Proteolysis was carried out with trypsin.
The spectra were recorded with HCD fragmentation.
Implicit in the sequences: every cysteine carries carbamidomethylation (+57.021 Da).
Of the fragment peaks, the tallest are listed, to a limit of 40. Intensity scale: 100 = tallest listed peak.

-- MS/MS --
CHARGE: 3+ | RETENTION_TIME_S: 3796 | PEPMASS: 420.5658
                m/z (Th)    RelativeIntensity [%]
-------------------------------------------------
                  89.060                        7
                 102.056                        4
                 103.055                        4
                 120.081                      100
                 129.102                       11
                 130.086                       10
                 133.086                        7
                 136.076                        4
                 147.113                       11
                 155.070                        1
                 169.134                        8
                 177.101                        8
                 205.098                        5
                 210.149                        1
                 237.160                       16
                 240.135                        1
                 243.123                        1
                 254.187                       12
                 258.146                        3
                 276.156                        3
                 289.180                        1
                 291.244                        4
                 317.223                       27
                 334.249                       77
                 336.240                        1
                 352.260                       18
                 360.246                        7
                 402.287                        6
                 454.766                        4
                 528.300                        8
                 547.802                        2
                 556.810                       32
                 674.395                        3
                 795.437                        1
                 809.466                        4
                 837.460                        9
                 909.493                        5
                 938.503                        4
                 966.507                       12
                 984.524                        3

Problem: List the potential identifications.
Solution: FGFLRLSYEK
Est. probability: 99%

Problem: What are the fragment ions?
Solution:
102.056 immonium E
120.081 immonium F
129.102 y1-H2O
130.086 y1-NH3
136.076 immonium Y
147.113 y1
177.101 a2
205.098 b2
258.146 y2-H2O
276.156 y2
454.766 y7^2
528.300 y8^2
547.802 y9-H2O^2
556.810 y9^2
795.437 y6
984.524 b8

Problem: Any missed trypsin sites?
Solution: Cleavage was missed after R5, for a total of 1.

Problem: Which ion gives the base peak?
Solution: m/z 120.081 = immonium F; the immonium ion of phenylalanine.